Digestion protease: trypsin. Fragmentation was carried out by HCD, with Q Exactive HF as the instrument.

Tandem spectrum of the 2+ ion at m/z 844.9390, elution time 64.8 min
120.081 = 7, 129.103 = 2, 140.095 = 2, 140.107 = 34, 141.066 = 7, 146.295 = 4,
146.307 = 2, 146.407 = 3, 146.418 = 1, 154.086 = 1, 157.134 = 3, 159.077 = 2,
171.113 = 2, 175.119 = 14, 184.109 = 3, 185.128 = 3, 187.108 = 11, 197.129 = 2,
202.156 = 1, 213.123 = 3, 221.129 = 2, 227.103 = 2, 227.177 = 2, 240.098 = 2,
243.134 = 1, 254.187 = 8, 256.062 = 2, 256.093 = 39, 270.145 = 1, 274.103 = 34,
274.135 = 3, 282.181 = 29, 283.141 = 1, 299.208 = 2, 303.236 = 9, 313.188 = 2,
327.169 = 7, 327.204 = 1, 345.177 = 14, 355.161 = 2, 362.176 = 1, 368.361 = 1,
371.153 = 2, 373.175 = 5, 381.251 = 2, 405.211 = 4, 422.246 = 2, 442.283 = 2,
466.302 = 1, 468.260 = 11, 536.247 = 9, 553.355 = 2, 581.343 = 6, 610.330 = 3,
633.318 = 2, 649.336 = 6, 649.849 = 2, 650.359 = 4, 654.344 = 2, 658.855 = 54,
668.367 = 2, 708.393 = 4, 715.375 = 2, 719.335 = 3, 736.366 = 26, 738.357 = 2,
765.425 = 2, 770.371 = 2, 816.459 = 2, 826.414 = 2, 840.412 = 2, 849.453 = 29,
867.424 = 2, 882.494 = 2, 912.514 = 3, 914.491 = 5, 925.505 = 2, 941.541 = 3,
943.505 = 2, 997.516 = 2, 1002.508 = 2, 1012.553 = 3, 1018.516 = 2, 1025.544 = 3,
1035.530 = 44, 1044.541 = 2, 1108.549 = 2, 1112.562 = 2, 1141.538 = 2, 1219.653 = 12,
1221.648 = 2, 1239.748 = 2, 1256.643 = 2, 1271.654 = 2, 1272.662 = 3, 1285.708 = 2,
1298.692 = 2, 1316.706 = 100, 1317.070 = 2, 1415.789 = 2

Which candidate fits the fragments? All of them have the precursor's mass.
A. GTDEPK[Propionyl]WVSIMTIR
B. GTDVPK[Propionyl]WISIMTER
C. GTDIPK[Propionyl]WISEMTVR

The answer is B.

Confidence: highly likely
Assignments:
mz,ion
141.066,b2-H2O
159.077,b2
175.119,y1
197.129,internal VP
254.187,internal PK[Propionyl]-CO
256.093,b3-H2O
274.103,b3
282.181,internal PK[Propionyl]
345.177,a4
355.161,b4-H2O
373.175,b4
381.251,internal VPK[Propionyl]
405.211,y3
468.260,b8-H2O++
536.247,y4
581.343,internal PK[Propionyl]WI
610.330,y9++
649.336,y5
649.849,y10-H2O++
654.344,b6
658.855,y10++
708.393,y11++
719.335,y6-NH3
736.366,y6
849.453,y7
1018.516,y8-NH3
1035.530,y8
1219.653,y9
1298.692,y10-H2O
1316.706,y10
1415.789,y11